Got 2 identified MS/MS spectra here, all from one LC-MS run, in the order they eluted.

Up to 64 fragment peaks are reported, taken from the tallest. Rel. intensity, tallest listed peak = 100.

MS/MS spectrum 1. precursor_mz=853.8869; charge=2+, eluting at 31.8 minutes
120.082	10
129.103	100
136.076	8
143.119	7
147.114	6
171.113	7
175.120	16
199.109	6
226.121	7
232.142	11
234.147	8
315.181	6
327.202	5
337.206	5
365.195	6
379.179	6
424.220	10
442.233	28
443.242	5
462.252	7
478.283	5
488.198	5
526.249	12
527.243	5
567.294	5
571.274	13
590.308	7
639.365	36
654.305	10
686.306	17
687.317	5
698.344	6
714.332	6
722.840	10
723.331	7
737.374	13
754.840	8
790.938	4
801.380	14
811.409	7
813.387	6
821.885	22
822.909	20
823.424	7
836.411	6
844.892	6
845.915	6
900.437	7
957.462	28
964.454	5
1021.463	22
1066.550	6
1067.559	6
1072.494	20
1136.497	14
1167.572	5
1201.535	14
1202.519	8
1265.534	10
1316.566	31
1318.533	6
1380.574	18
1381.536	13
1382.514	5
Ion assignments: 175.120 y1; 232.142 y2; 379.179 y3; 526.249 y4; 654.305 y5; 801.380 y6; 964.454 y7; 1021.463 y8; 1136.497 y9; 1265.534 y10; 1380.574 y11; 754.840 y12 2+; 199.109 b2; 327.202 b3; 442.233 b4; 571.274 b5; 686.306 b6; 315.181 y3-CH4SO; 462.252 y4-CH4SO; 590.308 y5-CH4SO; 737.374 y6-CH4SO; 900.437 y7-CH4SO; 957.462 y8-CH4SO; 1072.494 y9-CH4SO; 1201.535 y10-CH4SO; 1316.566 y11-CH4SO; 424.220 b4-H2O; 171.113 a2; 821.885 precursor-CH4SO 2+; 120.082 Imm-F; 136.076 Imm-Y
Candidates: {"(fo)-GIKDEDGYFQFM(ox)GR": "probable"}
Modifications: formylation on the N-terminus and oxidation on M12 | Elemental formula: C75H107N19O25S | Bonds covered: 12 of 13

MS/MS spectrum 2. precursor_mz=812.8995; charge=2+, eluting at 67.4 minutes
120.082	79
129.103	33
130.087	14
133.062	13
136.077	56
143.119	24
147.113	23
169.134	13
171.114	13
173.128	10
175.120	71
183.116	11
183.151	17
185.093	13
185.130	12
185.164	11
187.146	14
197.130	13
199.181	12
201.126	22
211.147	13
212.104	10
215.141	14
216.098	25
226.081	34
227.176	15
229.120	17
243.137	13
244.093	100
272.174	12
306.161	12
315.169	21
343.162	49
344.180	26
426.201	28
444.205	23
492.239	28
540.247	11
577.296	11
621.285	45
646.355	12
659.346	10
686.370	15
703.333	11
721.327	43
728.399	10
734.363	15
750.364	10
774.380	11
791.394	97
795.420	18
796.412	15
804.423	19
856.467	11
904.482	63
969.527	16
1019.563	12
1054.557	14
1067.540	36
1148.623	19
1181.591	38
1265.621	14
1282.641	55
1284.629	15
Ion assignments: 175.120 y1; 306.161 y2; 492.239 y3; 621.285 y4; 734.363 y5; 791.394 y6; 904.482 y7; 1067.540 y8; 1181.591 y9; 1282.641 y10; 244.093 b2; 343.162 b3; 444.205 b4; 721.327 b6; 774.380 y6-NH3; 1265.621 y10-NH3; 226.081 b2-H2O; 426.201 b4-H2O; 540.247 b5-H2O; 216.098 a2; 315.169 a3; 143.119 int(LG-CO); 171.114 int(LG); 173.128 int(VT-CO); 183.116 int(VT-H2O); 201.126 int(VT); 215.141 int(IE-CO); 243.137 int(IE); 136.077 Imm-Y
Candidates: {"(fo)-SQVTNYLGIEWMR": "probable"}
Modifications: formylation on the N-terminus | Elemental formula: C72H109N19O22S | Bonds covered: 11 of 12 | Species: Homo sapiens

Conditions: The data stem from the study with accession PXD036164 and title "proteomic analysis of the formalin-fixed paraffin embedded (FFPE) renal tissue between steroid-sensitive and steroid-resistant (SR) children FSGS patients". The specimen is from Homo sapiens. Experimental condition: material: kidney biopsy, formalin-fixed paraffin-embedded; clinical group: focal segmental glomerulosclerosis (children). The protein sample was treated with trypsin for digestion. Setup: Q Exactive HF, HCD.